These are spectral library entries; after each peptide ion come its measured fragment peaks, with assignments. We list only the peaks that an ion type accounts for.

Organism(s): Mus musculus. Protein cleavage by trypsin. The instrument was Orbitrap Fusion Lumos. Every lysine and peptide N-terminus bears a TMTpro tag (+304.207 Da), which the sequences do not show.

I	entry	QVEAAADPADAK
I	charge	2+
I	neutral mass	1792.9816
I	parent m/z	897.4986
305.213 [110](tag ion) 405.276 [73](a1)
433.271 [362](b1) 451.318 [242](y1)
504.345 [51](a2) 522.355 [395](y2)
532.339 [160](b2) 633.385 [37](a3)
637.381 [106](y3) 661.382 [301](b3)
704.424 [31](a4) 708.417 [32](y4)
732.417 [235](b4) 775.456 [28](a5)
787.459 [45](y5-H2O) 803.456 [247](b5)
805.471 [999](y5) 874.492 [160](b6)
920.497 [108](y6) 971.510 [23](b7-H2O)
989.518 [799](b7) 1062.569 [90](y8)
1133.606 [75](y9) 1244.628 [23](y10-H2O)
1262.652 [82](y10) 1272.634 [141](b10)
1343.679 [33](b11) 1361.711 [54](y11)
Conf.: confident, 99%

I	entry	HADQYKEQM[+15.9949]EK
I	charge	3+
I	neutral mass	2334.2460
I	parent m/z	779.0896
110.071 [122](immonium H) 305.215 [748](tag ion)
414.278 [498](a1) 442.274 [911](b1)
451.320 [840](y1) 513.309 [350](b2)
562.352 [163](y2-H2O) 580.363 [413](y2)
628.337 [999](b3) 663.399 [424](y3-CH4SO)
727.401 [190](y3) 756.397 [253](b4)
804.936 [198](b8 2+) 891.465 [278](a5)
919.463 [306](b5) 920.498 [467](y5-CH4SO)
1351.762 [208](b6) 1480.803 [462](b7)
Conf.: confident, 99%

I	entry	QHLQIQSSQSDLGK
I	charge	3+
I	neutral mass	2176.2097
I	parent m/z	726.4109
110.071 [95](immonium H) 198.087 [30](int QS-H2O)
214.155 [25](int LQ-CO) 216.098 [50](int QS)
242.150 [92](int LQ) 251.150 [18](int HL)
285.119 [27](int QSS-H2O) 303.130 [22](int QSS)
305.214 [75](tag ion) 313.114 [16](int QSD-H2O)
329.182 [16](int IQS) 331.125 [18](int QSD)
379.209 [19](int HLQ) 405.278 [43](a1)
433.273 [328](b1) 451.320 [131](y1)
508.341 [429](y2) 542.336 [188](a2)
570.331 [349](b2) 621.426 [221](y3)
655.421 [125](a3) 665.410 [18](b3-H2O)
683.416 [570](b3) 736.452 [130](y4)
783.479 [134](a4) 805.472 [18](y5-H2O)
811.474 [999](b4) 823.484 [204](y5)
896.564 [105](a5) 924.558 [279](b5)
933.527 [18](y6-H2O) 934.516 [45](y6-NH3)
951.542 [42](y6) 1024.621 [18](a6)
1038.573 [60](y7) 1052.617 [167](b6)
1121.637 [63](b7-H2O) 1125.605 [83](y8)
1139.655 [534](b7) 1208.671 [34](b8-H2O)
1236.642 [20](y9-NH3) 1253.665 [25](y9)
1556.802 [19](b11)
Conf.: confident, 99%

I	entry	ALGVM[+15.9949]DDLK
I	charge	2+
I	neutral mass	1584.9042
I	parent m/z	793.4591
305.214 [946](tag ion) 348.256 [283](a1)
376.251 [999](b1) 433.309 [398](y1-H2O)
451.319 [879](y1) 489.335 [546](b2)
546.356 [279](b3) 564.403 [895](y2)
617.429 [402](a4) 645.422 [268](b4)
679.430 [424](y3) 728.462 [188](b5-CH4SO)
877.492 [297](y5-CH4SO) 958.516 [732](b7-CH4SO)
1022.516 [218](b7) 1033.584 [326](y7-CH4SO)
1071.597 [226](b8-CH4SO) 1135.595 [236](b8)
1146.669 [276](y8-CH4SO)
Conf.: confident, 99%